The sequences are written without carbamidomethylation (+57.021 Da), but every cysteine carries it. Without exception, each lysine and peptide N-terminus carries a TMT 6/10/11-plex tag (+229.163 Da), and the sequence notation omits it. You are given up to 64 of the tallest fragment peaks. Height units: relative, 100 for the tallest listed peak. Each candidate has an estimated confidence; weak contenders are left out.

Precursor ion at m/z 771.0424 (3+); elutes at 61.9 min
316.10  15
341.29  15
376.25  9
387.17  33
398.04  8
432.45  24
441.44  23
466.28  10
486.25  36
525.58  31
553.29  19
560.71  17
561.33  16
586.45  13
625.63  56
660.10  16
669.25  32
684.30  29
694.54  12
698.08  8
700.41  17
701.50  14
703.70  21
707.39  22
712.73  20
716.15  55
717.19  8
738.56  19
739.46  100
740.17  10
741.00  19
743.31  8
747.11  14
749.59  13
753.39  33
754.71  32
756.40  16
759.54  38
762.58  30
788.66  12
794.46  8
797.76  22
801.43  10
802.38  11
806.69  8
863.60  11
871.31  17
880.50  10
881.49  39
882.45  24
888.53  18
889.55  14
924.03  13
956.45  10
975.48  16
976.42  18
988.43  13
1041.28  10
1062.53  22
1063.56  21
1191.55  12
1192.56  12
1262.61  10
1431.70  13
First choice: QAHDLSPAAESSSTFSFSGR (prob. 0.99)
PTMs: only the fixed ones
Theoretical neutral mass: 2310.1079 Da
Precursor mass error: -1.1 ppm
Share of listed intensity explained: 41%
Bond coverage: 12 of 19
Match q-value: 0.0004
From protein: Supervillin (SVIL, O95425)
Neutral mass: 2310.105 Da
Annotation: b4++ 341.29, b5++ 398.04, b6++ 441.44, y4 466.28, b8++ 525.58, y5 553.29, b10++ 625.63, b11-H2O++ 660.10, b11++ 669.25, y6 700.41, b12++ 712.73, y14++ 716.15, b13-H2O++ 747.11, y15++ 759.54, b5 794.46, y7 801.43, b14++ 806.69, b6 881.49, b6 13C 882.45, y8 888.53, y9 975.48, y10 1062.53, y11 1191.55, y12 1262.61

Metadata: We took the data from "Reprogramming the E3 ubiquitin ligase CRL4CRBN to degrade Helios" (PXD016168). The origin of the sample is Homo sapiens. Experimental condition: run type: fraction series; strain: Jurkat; material: cells; health: T-cell acute lymphoblastic leukemia cell line; time: 4 hours; tmt channels: vehicle (DMSO) x3, ALV1 1 µM, ALV2 1 µM; fraction: 23. Proteins were cut into peptides with trypsin. For these measurements the instrument was Orbitrap Fusion Lumos and fragmentation was done by CID. The fragment scans are low resolution (about ±0.5 m/z).